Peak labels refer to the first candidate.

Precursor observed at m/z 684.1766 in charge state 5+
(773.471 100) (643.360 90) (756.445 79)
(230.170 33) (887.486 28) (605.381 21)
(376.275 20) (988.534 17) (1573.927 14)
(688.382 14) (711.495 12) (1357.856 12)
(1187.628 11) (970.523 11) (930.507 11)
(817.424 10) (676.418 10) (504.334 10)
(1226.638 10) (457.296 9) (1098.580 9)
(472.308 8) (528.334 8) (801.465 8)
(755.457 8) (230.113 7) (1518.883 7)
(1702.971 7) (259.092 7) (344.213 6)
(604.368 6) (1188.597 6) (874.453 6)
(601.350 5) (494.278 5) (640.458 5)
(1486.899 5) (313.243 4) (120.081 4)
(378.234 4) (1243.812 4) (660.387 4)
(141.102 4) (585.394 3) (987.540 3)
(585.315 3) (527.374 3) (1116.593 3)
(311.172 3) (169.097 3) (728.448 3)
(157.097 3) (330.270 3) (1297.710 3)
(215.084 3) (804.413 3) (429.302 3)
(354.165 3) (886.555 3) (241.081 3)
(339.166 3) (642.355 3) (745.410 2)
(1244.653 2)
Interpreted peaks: 773.471 [y5], 643.360 [b4], 756.445 [b5], 230.170 [tag ion], 887.486 [b6], 605.381 [y3], 376.275 [y1], 988.534 [b7], 1573.927 [y10], 688.382 [internal-SENK[+229.1629]], 1357.856 [y8], 1187.628 [b9], 970.523 [b7-H2O], 676.418 [y4], 504.334 [y2], 1226.638 [b10-H2O], 457.296 [b2], 1098.580 [b8-H2O], 472.308 [internal-NK[+229.1629]], 528.334 [b3], 755.457 [y5-H2O], 230.113 [internal-TQ], 1702.971 [y11], 259.092 [internal-EE], 344.213 [b1], 601.350 [internal-ENK[+229.1629]], 1486.899 [y9], 378.234 [y5-H2O++], 1243.812 [y7], 141.102 [internal-PA-CO], 585.394 [internal-NK[+229.1629]I], 1116.593 [b8], 169.097 [internal-PA], 728.448 [a5], 157.097 [internal-GV], 429.302 [a2], 886.555 [y6], 241.081 [internal-EE-H2O], 1244.653 [b10]
Possible identities: {"[+229.1629]-NIADLMTQAGVEELESENK[+229.1629]IPATQK[+229.1629]": "confident, 99%"}
PTMs: a TMT 6/10/11-plex tag on the N-terminus, a TMT 6/10/11-plex tag on K19 and a TMT 6/10/11-plex tag on K25 | Molecular formula: C139[13C]12H253N34[15N]3O49S | Error: -0.3 ppm | Explained intensity: 83% | Bonds covered: 21 of 24 | From protein: Heat shock factor-binding protein 1 (HSBP1, O75506) | Location: 51-75 | Neutral mass: 3415.847 Da

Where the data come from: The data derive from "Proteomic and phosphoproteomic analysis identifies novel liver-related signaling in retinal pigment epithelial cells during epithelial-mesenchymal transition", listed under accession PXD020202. Source species: Homo sapiens. Recorded for this sample: strain: hiPSC-derived retinal pigment epithelium (from IMR-90 fibroblast iPSCs); material: cells. Protease for the digest: trypsin. The instrument in this experiment was Q Exactive. Processing: isotope clusters collapsed and converted to charge 1; other peaks left as measured.